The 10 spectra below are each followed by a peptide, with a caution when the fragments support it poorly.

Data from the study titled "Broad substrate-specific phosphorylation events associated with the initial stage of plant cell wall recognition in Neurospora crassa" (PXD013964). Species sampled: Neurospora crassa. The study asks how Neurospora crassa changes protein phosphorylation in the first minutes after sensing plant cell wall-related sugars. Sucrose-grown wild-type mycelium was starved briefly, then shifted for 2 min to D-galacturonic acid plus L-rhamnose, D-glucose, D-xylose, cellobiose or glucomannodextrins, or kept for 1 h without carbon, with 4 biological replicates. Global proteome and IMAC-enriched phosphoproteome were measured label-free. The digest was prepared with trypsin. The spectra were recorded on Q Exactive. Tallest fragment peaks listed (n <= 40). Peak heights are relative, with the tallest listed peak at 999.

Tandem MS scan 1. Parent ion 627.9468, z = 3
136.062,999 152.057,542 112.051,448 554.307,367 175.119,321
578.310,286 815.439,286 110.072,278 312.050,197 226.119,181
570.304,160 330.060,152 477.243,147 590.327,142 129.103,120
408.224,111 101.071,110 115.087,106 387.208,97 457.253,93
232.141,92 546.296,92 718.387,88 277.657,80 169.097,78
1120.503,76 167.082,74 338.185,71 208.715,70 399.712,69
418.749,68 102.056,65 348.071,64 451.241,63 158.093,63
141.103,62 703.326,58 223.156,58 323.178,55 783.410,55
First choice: ENRNS[Phospho]DAQAPQLSSGAR via the M+1 peak (confidence 90%)
Intensity explained: 21%
Cleavages seen: 5 of 16
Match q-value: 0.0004
Protein's organism: Neurospora crassa
Order not shown by the fragments: E1-A9, S13-A16
Fragment assignments: [(175.12, "y1"), (477.24, "y5"), (590.33, "y6"), (718.39, "y7"), (815.44, "y8"), (408.22, "y8(2+)"), (158.09, "y1-NH3"), (399.71, "y8-NH3(2+)"), (102.06, "a1"), (101.07, "imm(Q)")]

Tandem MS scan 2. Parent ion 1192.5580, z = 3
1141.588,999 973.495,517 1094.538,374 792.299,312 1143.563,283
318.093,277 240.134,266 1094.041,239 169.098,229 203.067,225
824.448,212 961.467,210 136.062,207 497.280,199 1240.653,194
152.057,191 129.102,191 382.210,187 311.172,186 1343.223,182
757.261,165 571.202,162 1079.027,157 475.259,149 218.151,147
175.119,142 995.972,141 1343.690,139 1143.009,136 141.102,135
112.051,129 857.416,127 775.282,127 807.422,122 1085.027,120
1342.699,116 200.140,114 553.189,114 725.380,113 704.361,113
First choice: SDDSTTNAPAAAAAS[Phospho]PTPAAEKEVVPAPATTQAGEAK via the M+2 peak (confidence 55%); else SDDSTTNAPAAAAASPT[Phospho]PAAEKEVVPAPATTQAGEAK via the M+2 peak (confidence 35%)
Protein's organism: Neurospora crassa
Fragment assignments, taking the likeliest candidate: [(218.15, "y2"), (475.26, "y5"), (704.36, "y7"), (973.50, "y10"), (1141.59, "y12"), (1240.65, "y13"), (203.07, "b2"), (318.09, "b3"), (792.30, "b8"), (129.10, "y1-H2O"), (200.14, "y2-H2O"), (1342.70, "y29-H3PO4(2+)"), (775.28, "b8-NH3"), (240.13, "internal APA"), (311.17, "internal APAA"), (382.21, "internal PAAAA")]

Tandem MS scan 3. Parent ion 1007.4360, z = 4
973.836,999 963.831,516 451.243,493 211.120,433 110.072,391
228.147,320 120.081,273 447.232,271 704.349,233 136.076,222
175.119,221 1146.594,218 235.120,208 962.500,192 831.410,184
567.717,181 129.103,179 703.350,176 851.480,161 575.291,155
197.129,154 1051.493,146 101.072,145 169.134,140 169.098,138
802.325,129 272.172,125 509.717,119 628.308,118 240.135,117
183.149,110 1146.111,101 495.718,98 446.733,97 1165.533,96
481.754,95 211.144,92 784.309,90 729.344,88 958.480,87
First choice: ARPGS[Phospho]PSS[Phospho]PHIGLGVMSPTHDGGIYNDNGYQQQSANR via the M+1 peak (confidence 40%); else ARPGS[Phospho]PS[Phospho]SPHIGLGVMSPTHDGGIYN[Deamidated]DNGYQQQSANR (confidence 20%); else ARPGS[Phospho]PS[Phospho]SPHIGLGVMSPTHDGGIYNDNGYQQQSANR via the M+1 peak (confidence 10%); else ARPGS[Phospho]PS[Phospho]SPHIGLGVMSPTHDGGIYNDN[Deamidated]GYQQQSANR (confidence 10%); else something else (confidence 20%)
Protein's organism: Neurospora crassa
Fragment assignments, taking the likeliest candidate: [(175.12, "y1"), (447.23, "y4"), (575.29, "y5"), (703.35, "y6"), (831.41, "y7"), (1051.49, "y9"), (1165.53, "y10"), (228.15, "b2"), (567.72, "b10(2+)"), (211.12, "b2-NH3"), (451.24, "b5-H3PO4"), (802.33, "b8-H3PO4"), (235.12, "internal PH"), (101.07, "imm(Q)"), (110.07, "imm(H)"), (136.08, "imm(Y)"), (704.35, "y6+i")]

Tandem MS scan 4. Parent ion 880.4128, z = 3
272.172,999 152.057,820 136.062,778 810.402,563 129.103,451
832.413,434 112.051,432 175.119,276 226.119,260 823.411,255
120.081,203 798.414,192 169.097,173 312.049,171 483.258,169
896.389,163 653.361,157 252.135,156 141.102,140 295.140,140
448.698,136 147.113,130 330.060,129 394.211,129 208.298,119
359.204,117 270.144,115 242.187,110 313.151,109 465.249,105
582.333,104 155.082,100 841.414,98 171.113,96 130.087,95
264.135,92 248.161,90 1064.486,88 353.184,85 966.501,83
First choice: PGASVAVAPTTAPATTT[Phospho]PAPTSAST[Phospho]PR via the M+1 peak (confidence 30%); else PGASVAVAPTT[Phospho]APATTTPAPTSAST[Phospho]PR via the M+1 peak (confidence 10%); else PGASVAVAPTTAPATT[Phospho]TPAPTSAST[Phospho]PR via the M+1 peak (confidence 10%); else PGASVAVAPT[Phospho]TAPATTTPAPTSAST[Phospho]PR via the M+1 peak (confidence 5%); else something else (confidence 45%)
Fragment assignments, taking the likeliest candidate: [(175.12, "y1"), (272.17, "y2"), (896.39, "y8"), (448.70, "y8(2+)"), (1064.49, "y10"), (155.08, "b2"), (226.12, "b3"), (313.15, "b4"), (483.26, "b6"), (653.36, "b8"), (798.41, "y8-H3PO4"), (966.50, "y10-H3PO4"), (295.14, "b4-H2O"), (394.21, "b5-H2O"), (465.25, "b6-H2O"), (252.14, "internal APT-H2O"), (270.14, "internal APT")]

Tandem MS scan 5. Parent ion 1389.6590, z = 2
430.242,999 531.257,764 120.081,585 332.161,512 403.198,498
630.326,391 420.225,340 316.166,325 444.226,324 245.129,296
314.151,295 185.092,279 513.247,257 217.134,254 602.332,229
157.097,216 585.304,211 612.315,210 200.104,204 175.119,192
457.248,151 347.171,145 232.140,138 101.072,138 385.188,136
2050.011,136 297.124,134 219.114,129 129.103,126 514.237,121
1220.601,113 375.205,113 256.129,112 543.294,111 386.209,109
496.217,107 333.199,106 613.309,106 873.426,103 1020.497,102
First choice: SPFAQVPGTSSPFGVSIFSSWT[Phospho]PTGR via the M+1 peak (confidence 45%); else SPFAQVPGTSSPFGVSIFSS[Phospho]WTPTGR via the M+1 peak (confidence 25%); else SPFAQVPGTSSPFGVSIFS[Phospho]SWTPTGR via the M+1 peak (confidence 20%)
Protein's organism: Neurospora crassa
Fragment assignments, taking the likeliest candidate: [(175.12, "y1"), (232.14, "y2"), (430.24, "y4"), (185.09, "b2"), (332.16, "b3"), (403.20, "b4"), (531.26, "b5"), (630.33, "b6"), (873.43, "y8-H3PO4"), (1020.50, "y9-H3PO4"), (1220.60, "y11-H3PO4"), (2050.01, "y20-H3PO4"), (314.15, "b3-H2O"), (385.19, "b4-H2O"), (513.25, "b5-H2O"), (612.32, "b6-H2O"), (157.10, "a2"), (375.21, "a4"), (602.33, "a6"), (200.10, "internal AQ"), (217.13, "internal PF-CO"), (219.11, "internal FA"), (245.13, "internal PF"), (256.13, "internal PGT"), (316.17, "internal PFA"), (347.17, "internal FAQ"), (444.23, "internal PFAQ"), (543.29, "internal PFAQV"), (101.07, "imm(Q)"), (120.08, "imm(F)")]

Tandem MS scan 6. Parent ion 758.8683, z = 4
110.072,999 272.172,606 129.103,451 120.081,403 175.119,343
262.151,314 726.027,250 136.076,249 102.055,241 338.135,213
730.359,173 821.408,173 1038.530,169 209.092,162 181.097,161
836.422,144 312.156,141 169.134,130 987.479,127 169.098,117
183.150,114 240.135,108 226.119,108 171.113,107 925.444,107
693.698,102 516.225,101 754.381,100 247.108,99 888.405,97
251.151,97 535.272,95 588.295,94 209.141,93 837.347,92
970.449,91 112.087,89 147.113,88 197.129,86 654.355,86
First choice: KSRPQSS[Phospho]PTPVDPLSEKFSETYLDSR via the M+1 peak (confidence 25%); else KSRPQSSPT[Phospho]PVDPLSEKFSETYLDSR via the M+1 peak (confidence 20%); else KSRPQS[Phospho]SPTPVDPLSEKFSETYLDSR via the M+1 peak (confidence 5%); else KS[Phospho]RPQSSPTPVDPLSEKFSETYLDSR via the M+1 peak (confidence 5%); else something else (confidence 45%)
Fragment assignments, taking the likeliest candidate: [(175.12, "y1"), (262.15, "y2"), (754.38, "y6"), (970.45, "y8"), (836.42, "y14(2+)"), (312.16, "internal PVD"), (102.06, "imm(E)"), (112.09, "imm(R-NH3)"), (120.08, "imm(F)"), (136.08, "imm(Y)")]

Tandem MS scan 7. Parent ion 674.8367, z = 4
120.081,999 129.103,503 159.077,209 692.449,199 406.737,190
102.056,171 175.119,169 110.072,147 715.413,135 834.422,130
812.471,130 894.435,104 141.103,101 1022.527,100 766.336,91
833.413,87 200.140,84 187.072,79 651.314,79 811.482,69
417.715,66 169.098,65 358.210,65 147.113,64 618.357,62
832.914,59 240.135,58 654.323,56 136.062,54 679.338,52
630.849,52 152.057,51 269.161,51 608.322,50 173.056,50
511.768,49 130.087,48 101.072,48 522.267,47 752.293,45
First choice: AGSVEN[Deamidated]LAALLHMHS[Phospho]TAVPPAALTSR via the M+1 peak (confidence 50%); else something else (confidence 50%)
Fragment assignments: [(175.12, "y1"), (618.36, "y6"), (715.41, "y7"), (358.21, "y7(2+)"), (812.47, "y8"), (406.74, "y8(2+)"), (101.07, "a2"), (102.06, "imm(E)"), (110.07, "imm(H)")]

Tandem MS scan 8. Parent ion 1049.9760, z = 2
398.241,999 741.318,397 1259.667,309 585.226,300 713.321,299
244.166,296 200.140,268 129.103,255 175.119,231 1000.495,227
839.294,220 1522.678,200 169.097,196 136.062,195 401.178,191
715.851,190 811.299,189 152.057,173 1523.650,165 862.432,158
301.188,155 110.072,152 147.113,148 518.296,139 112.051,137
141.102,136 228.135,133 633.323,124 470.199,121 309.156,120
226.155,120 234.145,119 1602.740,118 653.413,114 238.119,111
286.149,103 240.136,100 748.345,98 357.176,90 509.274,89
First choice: REDS[Phospho]DGVPPPQELAEPGPK via the M+1 peak (confidence 99%)
Intensity explained: 54%
Cleavages seen: 7 of 18
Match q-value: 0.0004
Protein's organism: Neurospora crassa
Order not shown by the fragments: R1-E2, S4-V7, P8-E15
Fragment assignments: [(147.11, "y1"), (244.17, "y2"), (301.19, "y3"), (398.24, "y4"), (1259.67, "y12"), (286.15, "b2"), (401.18, "b3"), (839.29, "b7"), (129.10, "y1-H2O"), (226.16, "y2-H2O"), (509.27, "y5-H2O"), (470.20, "b4-H3PO4"), (585.23, "b5-H3PO4"), (741.32, "b7-H3PO4"), (1602.74, "b15-H3PO4"), (811.30, "a7"), (1000.50, "precursor-H3PO4(2+)")]

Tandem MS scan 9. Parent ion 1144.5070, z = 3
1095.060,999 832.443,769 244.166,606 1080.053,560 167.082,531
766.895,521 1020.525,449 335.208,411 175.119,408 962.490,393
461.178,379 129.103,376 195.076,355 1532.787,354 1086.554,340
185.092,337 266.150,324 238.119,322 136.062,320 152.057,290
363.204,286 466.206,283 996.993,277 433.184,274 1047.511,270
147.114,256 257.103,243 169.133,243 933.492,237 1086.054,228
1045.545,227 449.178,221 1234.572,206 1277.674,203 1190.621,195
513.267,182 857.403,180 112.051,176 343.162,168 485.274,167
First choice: LSSAAGEMQPNGS[Phospho]GAPS[Phospho]PVPSASGLSTPTSTTTPK via the M+1 peak (confidence 25%); else LSSAAGEMQPN[Deamidated]GS[Phospho]GAPS[Phospho]PVPSASGLSTPTSTTTPK (confidence 25%); else LSS[Phospho]AAGEMQPNGSGAPS[Phospho]PVPSASGLSTPTSTTTPK via the M+1 peak (confidence 20%); else LS[Phospho]SAAGEMQPNGSGAPS[Phospho]PVPSASGLSTPTSTTTPK via the M+1 peak (confidence 15%); else something else (confidence 15%)
Protein's organism: Neurospora crassa
Fragment assignments, taking the likeliest candidate: [(147.11, "y1"), (244.17, "y2"), (832.44, "y8"), (933.49, "y9"), (1020.53, "y10"), (1190.62, "y12"), (1277.67, "y13"), (1532.79, "y16"), (766.90, "y16(2+)"), (996.99, "y20(2+)"), (129.10, "y1-H2O"), (343.16, "internal PSAS"), (461.18, "internal PS[Phospho]PV"), (513.27, "internal PSASGL")]

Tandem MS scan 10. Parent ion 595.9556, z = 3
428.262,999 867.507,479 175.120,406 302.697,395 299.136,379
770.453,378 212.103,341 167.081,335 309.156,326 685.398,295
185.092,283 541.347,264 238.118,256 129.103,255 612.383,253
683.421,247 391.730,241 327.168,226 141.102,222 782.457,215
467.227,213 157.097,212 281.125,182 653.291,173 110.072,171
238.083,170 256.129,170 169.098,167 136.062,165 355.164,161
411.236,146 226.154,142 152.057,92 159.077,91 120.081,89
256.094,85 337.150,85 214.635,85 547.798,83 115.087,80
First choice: EGSVPNS[Phospho]PAPSAALPVGR (confidence 60%); else EGS[Phospho]VPNSPAPSAALPVGR (confidence 25%)
Protein's organism: Neurospora crassa
Fragment assignments, taking the likeliest candidate: [(175.12, "y1"), (428.26, "y4"), (214.64, "y4(2+)"), (541.35, "y5"), (612.38, "y6"), (683.42, "y7"), (770.45, "y8"), (867.51, "y9"), (411.24, "y4-NH3"), (256.09, "b3-H2O"), (355.16, "b4-H2O"), (653.29, "b7-H3PO4"), (159.08, "a2"), (238.12, "internal APS-H2O"), (256.13, "internal APS"), (327.17, "internal APSA")]